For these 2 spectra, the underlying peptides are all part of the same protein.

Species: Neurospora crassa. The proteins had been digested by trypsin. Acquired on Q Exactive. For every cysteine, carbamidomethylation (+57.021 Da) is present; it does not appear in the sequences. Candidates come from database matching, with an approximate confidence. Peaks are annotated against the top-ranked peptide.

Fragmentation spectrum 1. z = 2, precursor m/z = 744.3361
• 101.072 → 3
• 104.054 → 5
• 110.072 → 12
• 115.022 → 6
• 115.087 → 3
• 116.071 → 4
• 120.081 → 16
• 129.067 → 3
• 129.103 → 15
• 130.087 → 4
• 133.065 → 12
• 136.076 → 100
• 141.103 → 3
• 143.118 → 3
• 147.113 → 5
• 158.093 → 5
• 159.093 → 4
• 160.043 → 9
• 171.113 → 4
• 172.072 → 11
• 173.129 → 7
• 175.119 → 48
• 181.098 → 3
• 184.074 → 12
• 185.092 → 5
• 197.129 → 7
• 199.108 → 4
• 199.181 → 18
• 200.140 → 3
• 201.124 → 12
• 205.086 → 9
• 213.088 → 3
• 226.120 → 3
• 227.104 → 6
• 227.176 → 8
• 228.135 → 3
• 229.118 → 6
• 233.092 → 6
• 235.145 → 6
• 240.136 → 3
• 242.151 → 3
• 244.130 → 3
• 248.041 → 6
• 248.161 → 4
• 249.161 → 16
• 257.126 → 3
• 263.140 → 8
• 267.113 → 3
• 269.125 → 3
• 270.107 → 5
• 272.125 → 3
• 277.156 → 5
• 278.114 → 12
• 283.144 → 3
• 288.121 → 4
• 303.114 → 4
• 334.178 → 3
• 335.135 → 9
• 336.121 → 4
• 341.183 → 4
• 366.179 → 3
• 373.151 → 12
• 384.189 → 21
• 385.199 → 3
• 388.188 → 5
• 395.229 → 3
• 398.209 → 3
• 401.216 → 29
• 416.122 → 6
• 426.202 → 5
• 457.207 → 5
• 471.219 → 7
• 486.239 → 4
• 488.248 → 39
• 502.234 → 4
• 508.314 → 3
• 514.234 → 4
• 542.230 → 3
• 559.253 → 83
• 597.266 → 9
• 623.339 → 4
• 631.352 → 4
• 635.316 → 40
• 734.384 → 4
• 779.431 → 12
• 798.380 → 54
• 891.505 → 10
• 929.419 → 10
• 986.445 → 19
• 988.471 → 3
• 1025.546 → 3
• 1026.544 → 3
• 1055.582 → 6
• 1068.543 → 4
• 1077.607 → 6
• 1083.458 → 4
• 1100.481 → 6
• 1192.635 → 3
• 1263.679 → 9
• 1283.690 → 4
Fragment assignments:
175.119,y(1) +R
401.216,y(3) +PE
488.248,y(4) +S
635.316,y(5) +F
798.380,y(6) +Y
929.419,y(7) +M
986.445,y(8) +G
1100.481,y(9) +N
388.188,b(3) +[-17.0265]-QLY
502.234,b(4) +N
559.253,b(5) +G
158.093,y(1)-NH3
384.189,y(3)-NH3
471.219,y(4)-NH3
1083.458,y(9)-NH3
542.230,b(5)-NH3
197.129,a(2)
172.072,internal NG
185.092,internal SP
199.108,internal PE-CO
227.104,internal PE
249.161,internal LY-CO
277.156,internal LY
278.114,internal YN
303.114,internal NGM
335.135,internal YNG
101.072,imm. Q
104.054,imm. M
120.081,imm. F
136.076,imm. Y
Suggested sequence: [-17.0265]-QLYNGMYFSPER
Probability correct: 0.99

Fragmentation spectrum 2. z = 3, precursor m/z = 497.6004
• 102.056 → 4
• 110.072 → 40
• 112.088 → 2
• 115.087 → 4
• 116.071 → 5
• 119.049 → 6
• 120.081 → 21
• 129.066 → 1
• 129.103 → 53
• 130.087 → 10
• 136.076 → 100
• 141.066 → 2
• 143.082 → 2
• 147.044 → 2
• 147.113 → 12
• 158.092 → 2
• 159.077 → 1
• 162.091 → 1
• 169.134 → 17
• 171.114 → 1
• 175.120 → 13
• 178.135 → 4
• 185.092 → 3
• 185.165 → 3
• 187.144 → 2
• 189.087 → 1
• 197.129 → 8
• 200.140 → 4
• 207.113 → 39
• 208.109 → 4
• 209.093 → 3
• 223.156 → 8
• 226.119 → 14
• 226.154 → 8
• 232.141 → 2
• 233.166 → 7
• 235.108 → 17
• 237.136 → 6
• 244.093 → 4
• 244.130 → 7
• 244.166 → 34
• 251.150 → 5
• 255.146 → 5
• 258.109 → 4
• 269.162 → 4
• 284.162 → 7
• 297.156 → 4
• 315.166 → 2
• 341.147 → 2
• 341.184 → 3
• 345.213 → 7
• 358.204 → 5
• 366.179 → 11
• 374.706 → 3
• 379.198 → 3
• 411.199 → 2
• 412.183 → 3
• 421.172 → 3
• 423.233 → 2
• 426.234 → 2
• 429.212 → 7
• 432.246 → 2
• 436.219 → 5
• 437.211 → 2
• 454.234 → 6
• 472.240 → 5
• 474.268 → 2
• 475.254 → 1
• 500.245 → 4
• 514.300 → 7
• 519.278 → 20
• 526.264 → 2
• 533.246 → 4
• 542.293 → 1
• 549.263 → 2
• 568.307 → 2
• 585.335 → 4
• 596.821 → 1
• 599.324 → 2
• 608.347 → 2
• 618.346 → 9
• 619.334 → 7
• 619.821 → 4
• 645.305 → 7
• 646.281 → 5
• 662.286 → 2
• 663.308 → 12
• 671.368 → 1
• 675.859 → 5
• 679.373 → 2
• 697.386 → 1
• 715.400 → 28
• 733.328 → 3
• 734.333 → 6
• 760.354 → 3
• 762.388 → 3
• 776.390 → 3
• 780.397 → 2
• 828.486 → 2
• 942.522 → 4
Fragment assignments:
147.113,y(1) +K
244.166,y(2) +P
345.213,y(3) +T
432.246,y(4) +S
519.278,y(5) +S
618.346,y(6) +V
715.400,y(7) +P
358.204,y(7)++
828.486,y(8) +I
942.522,y(9) +N
235.108,b(2) +YA
421.172,b(4) +AD
549.263,b(5) +K
663.308,b(6) +N
776.390,b(7) +I
129.103,y(1)-H2O
130.087,y(1)-NH3
226.154,y(2)-H2O
697.386,y(7)-H2O
645.305,b(6)-H2O
646.281,b(6)-NH3
207.113,a(2)
115.087,internal AA-CO
143.082,internal AA
169.134,internal PV-CO
189.087,internal ST
197.129,internal PV
244.130,internal DK
258.109,internal AAD
284.162,internal PVS
315.166,internal ADK
429.212,internal ADKN
472.240,internal PVSST
136.076,imm. Y
Suggested sequence: YAADKNIPVSSTPK
Probability correct: 0.99

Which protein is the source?
Argininosuccinate synthase (arg-1, V5IPG7).

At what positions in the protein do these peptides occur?
YAADKNIPVSSTPK (164-177), QLYNGMYFSPER (320-331).

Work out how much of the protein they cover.
The peptides include 26 of the 417 residues of the protein (6%).